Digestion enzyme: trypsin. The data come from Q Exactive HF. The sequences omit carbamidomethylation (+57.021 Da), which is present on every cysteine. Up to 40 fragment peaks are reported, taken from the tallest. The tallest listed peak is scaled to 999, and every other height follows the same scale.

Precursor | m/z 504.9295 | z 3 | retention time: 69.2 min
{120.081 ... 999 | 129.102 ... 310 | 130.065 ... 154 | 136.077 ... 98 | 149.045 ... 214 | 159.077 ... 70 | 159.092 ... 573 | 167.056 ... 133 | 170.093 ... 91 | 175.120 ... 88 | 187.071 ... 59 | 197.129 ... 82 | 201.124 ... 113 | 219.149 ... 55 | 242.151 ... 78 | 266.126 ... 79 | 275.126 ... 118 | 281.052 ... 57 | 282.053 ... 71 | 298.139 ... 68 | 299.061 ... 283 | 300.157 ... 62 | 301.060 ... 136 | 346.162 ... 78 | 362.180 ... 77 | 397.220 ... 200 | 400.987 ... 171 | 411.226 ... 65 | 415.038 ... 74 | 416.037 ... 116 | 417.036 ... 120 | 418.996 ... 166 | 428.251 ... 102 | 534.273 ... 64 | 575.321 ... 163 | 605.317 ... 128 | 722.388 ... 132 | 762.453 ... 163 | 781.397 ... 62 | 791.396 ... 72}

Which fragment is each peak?
397.220	y3 +HQL
534.273	y4 +H
605.317	y5 +A
791.396	y6 +W
428.251	b4
575.321	b5 +F
722.388	b6 +F
242.151	y2-H2O
298.139	b3-NH3
411.226	b4-NH3
159.077	int GE-CO
187.071	int GE
266.126	int HQ
275.126	int HH
300.157	int GEL
346.162	int AHH
120.081	immonium F
159.092	immonium W

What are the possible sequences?
KGELFFWAHHQL (prob. 99%)

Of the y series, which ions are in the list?
y3, y4, y5 and y6.